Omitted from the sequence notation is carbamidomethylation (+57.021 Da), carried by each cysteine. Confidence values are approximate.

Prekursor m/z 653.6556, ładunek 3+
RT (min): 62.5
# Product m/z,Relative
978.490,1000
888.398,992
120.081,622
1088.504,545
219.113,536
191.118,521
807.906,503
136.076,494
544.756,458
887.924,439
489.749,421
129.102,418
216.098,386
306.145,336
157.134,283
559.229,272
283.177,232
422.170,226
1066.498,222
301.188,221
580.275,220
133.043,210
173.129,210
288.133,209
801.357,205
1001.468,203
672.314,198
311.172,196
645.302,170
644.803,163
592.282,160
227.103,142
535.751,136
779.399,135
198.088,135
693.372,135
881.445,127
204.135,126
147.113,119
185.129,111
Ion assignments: {"y13 2+": 693.372, "y15 2+": 779.399, "y16 2+": 807.906, "y17 2+": 887.924, "y17 3+": 592.282, "b2": 185.129, "a2": 157.134, "C(cam) immonium": 133.043}
Assignment: ALCGGDCATVLREPGGGLR - 60%; else something else - 40%

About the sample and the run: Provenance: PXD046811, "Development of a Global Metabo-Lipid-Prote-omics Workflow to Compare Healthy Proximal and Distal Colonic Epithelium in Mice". The sample is from Mus musculus. The peptides result from digestion with trypsin. Instrument used: Q Exactive HF-X. Fragmentation used: HCD.